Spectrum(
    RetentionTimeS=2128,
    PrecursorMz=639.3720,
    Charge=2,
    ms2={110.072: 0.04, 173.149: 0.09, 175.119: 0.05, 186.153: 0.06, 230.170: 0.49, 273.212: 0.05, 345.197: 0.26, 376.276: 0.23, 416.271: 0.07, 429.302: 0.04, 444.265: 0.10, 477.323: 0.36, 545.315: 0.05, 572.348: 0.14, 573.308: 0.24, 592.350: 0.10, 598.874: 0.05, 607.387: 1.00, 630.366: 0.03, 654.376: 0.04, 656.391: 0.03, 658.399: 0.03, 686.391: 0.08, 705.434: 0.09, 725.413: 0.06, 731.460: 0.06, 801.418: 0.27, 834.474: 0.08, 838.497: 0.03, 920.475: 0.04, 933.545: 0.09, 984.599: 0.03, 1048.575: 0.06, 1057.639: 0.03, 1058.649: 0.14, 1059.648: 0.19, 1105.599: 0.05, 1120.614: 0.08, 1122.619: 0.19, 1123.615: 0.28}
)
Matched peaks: 230.170 (intact tag), 345.197 (b1), 376.276 (y1), 416.271 (a2), 444.265 (b2), 477.323 (y2), 545.315 (a3), 573.308 (b3), 592.350 (y3), 630.366 (precursor-H2O++), 658.399 (a4), 686.391 (b4), 705.434 (y4), 801.418 (b5), 834.474 (y5), 933.545 (y6)
Best candidate: [+229.1629]-DVEIDTK[+229.1629] - 99%
Modifications: a TMT 6/10/11-plex tag on the N-terminus and a TMT 6/10/11-plex tag on K7
Chemical formula: C50[13C]8H98N10[15N]2O19
Precursor error: +1.1 ppm
Share of listed intensity explained: 48%
Bond coverage: 6 of 6
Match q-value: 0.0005
Measured neutral mass: 1276.729 Da
Order not shown by the fragments: none

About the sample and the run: Species sampled: Rattus norvegicus. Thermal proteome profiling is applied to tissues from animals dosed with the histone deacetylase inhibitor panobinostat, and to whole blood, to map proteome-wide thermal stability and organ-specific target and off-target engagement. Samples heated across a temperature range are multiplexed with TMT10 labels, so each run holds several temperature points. Proteolytic enzyme: trypsin. Acquired on Q Exactive with HCD.